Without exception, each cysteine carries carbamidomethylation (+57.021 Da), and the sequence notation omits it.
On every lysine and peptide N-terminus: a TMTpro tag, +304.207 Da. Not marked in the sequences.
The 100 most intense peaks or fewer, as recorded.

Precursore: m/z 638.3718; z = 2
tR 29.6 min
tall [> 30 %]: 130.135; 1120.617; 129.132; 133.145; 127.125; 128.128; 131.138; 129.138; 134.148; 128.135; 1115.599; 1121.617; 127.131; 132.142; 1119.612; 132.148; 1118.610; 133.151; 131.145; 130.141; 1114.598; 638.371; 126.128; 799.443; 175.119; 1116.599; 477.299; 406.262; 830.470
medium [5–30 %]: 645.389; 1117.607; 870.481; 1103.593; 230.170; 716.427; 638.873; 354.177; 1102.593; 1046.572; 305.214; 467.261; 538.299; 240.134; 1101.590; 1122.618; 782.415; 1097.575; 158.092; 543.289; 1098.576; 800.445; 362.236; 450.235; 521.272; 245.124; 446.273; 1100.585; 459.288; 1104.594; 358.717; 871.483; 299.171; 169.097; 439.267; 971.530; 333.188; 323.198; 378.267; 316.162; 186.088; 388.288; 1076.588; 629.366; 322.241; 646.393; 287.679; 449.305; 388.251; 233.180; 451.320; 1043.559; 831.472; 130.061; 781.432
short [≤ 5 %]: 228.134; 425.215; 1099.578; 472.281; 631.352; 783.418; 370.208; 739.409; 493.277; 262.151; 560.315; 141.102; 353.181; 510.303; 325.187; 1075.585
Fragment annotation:
  175.119 y1 +R
  262.151 y2 +S
  333.188 y3 +A
  446.273 y4 +L
  560.315 y5 +N
  631.352 y6 +A
  799.443 y8 +PA
  870.481 y9 +A
  406.262 b1 +T
  477.299 b2 +A
  645.389 b4 +PA
  716.427 b5 +A
  830.470 b6 +N
  158.092 y1-NH3
  245.124 y2-NH3
  316.162 y3-NH3
  543.289 y5-NH3
  781.432 y8-H2O
  782.415 y8-NH3
  459.288 b2-H2O
  378.267 a1
  449.305 a2
  629.366 precursor-H2O++
  638.371 precursor++
  240.134 int APA
  299.171 int ANL
  354.177 int PAAN
  370.208 int AANL
  467.261 int PAANL
  538.299 int PAANLA
  305.214 tag ion
  126.128 reporter ion
  127.125 reporter ion
  127.131 reporter ion
  128.128 reporter ion
  128.135 reporter ion
  129.132 reporter ion
  129.138 reporter ion
  130.135 reporter ion
  130.141 reporter ion
  131.138 reporter ion
  131.145 reporter ion
  132.142 reporter ion
  132.148 reporter ion
  133.145 reporter ion
  133.151 reporter ion
  134.148 reporter ion
  638.873 precursor++ iso1
  646.393 b4 iso1
  783.418 y8-NH3 iso1
  800.445 y8 iso1
  831.472 b6 iso1
  871.483 y9 iso1
Leading candidate: TAPAANLASR 99%
Modified residues: only the fixed ones
Molecular formula: C48[13C]7H95N15[15N]2O17
Calculated mass: 1274.7267 Da
Precursor error: +1.8 ppm
Explained intensity: 69%
Organism: Mus musculus
Stretches of unproven order: P3-A4

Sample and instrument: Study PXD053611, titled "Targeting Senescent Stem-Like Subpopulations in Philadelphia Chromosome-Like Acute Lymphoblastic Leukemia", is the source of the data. The biological source of the sample is Mus musculus. Conditions of this sample: run type: fraction series; material: leukemia cells from xenograft; health: CRLF2-rearranged Ph-like B-cell acute lymphoblastic leukemia; treatment: ruxolitinib in vivo; extract: TiO2 phosphopeptide enrichment; mixed channels: ruxolitinib 0, 3, 7, 28, 56 days in two xenograft models; fraction: 20. Protein cleavage by trypsin. Setup: Q Exactive HF, HCD.